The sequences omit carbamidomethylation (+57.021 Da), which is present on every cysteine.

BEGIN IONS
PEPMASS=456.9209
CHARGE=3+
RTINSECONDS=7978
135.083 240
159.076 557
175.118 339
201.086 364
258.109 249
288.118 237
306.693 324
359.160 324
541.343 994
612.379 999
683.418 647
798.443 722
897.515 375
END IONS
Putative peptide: TGEAIVDAALS[-18.0106]ALR - fairly confident
Molecular formula: C59H101N17O20; Mass error: -0.0 ppm; Explained intensity: 91%; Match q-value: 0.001; Source protein: Protein disulfide-isomerase A6 (PDIA6, Q15084); Residues: 119-132; Organism: Homo sapiens; Precursor neutral mass: 1367.741 Da
Identified fragments:
175.118	y1
541.343	y5
612.379	y6
306.693	y6++
683.418	y7
798.443	y8
897.515	y9
159.076	b2
288.118	b3
201.086	internal EA
258.109	internal GEA

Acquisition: Source organism: Homo sapiens. Recorded for this sample: material: L-PRF conditioned medium; extract: conditioned medium, 3 kDa ultrafiltration. The proteins underwent trypsin digestion. Data were collected with HCD fragmentation on LTQ Orbitrap Elite.